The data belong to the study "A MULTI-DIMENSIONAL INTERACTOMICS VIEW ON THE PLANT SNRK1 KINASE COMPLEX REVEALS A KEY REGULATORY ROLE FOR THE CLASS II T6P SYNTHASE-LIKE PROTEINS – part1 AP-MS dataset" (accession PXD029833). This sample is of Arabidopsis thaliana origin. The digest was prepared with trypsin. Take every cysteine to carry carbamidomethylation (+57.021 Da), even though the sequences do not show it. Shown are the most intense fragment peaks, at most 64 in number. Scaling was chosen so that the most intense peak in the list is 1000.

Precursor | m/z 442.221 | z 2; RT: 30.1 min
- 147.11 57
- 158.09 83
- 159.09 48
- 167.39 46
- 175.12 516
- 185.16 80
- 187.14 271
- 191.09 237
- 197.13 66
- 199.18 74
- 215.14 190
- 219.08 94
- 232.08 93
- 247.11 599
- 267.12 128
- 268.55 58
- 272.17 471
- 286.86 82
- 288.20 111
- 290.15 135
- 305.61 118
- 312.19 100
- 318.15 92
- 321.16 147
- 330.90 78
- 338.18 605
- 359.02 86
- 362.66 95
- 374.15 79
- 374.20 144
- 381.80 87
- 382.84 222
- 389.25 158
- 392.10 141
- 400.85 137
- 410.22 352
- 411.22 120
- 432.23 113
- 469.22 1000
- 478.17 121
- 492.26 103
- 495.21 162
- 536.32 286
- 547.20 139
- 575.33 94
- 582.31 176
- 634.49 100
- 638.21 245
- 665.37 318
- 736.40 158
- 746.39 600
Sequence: M[Oxidation]AEFTIR
Conf.: 0.99
Modifications: oxidation on M1
Molecular formula: C38H62N10O12S
Calculated monoisotopic mass: 882.4269 Da
Intensity explained: 24%
Cleavages seen: 6 of 6
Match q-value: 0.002
Fragment ions:
- 147.11 57 [unknown]
- 158.09 83 [y1-NH3]
- 159.09 48 [unknown]
- 167.39 46 [unknown]
- 175.12 516 [y1]
- 185.16 80 [unknown]
- 187.14 271 [unknown]
- 191.09 237 [a2]
- 197.13 66 [unknown]
- 199.18 74 [unknown]
- 215.14 190 [unknown]
- 219.08 94 [b2]
- 232.08 93 [unknown]
- 247.11 599 [unknown]
- 267.12 128 [unknown]
- 268.55 58 [unknown]
- 272.17 471 [unknown]
- 286.86 82 [unknown]
- 288.20 111 [y2]
- 290.15 135 [unknown]
- 305.61 118 [unknown]
- 312.19 100 [unknown]
- 318.15 92 [unknown]
- 321.16 147 [unknown]
- 330.90 78 [unknown]
- 338.18 605 [unknown]
- 359.02 86 [unknown]
- 362.66 95 [unknown]
- 374.15 79 [unknown]
- 374.20 144 [unknown]
- 381.80 87 [unknown]
- 382.84 222 [unknown]
- 389.25 158 [y3]
- 392.10 141 [unknown]
- 400.85 137 [unknown]
- 410.22 352 [precursor-CH4SO++]
- 411.22 120 [unknown]
- 432.23 113 [unknown]
- 469.22 1000 [unknown]
- 478.17 121 [unknown]
- 492.26 103 [unknown]
- 495.21 162 [unknown]
- 536.32 286 [y4]
- 547.20 139 [unknown]
- 575.33 94 [unknown]
- 582.31 176 [unknown]
- 634.49 100 [unknown]
- 638.21 245 [unknown]
- 665.37 318 [y5]
- 736.40 158 [y6]
- 746.39 600 [unknown]